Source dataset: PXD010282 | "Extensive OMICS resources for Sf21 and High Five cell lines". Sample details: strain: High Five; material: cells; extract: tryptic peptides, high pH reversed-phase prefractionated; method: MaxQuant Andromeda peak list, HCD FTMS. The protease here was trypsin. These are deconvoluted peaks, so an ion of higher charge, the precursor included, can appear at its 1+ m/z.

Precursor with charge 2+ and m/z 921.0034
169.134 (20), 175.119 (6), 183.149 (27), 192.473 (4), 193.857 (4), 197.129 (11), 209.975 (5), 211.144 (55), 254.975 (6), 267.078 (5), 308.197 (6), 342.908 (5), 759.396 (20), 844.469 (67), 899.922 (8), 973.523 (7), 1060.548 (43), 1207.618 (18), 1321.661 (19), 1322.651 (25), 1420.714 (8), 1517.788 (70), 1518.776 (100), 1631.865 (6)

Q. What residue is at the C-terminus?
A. R (arginine).

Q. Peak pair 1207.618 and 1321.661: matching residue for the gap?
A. gap=114.043; residue=asparagine (N); residue mass=114.043

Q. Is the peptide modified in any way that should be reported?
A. Nope.

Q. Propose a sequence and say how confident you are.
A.
1) IPIPVNFSEPLSMLQR, very strong

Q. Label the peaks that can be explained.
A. 175.119 y1+, 844.469 y7+, 973.523 y8+, 1060.548 y9+, 1207.618 y10+, 1321.661 y11+, 1420.714 y12+, 1517.788 y13+, 759.396 y13++, 211.144 b2+, 183.149 a2+, 169.134 int PV-CO, 197.129 int PV, 308.197 int PIP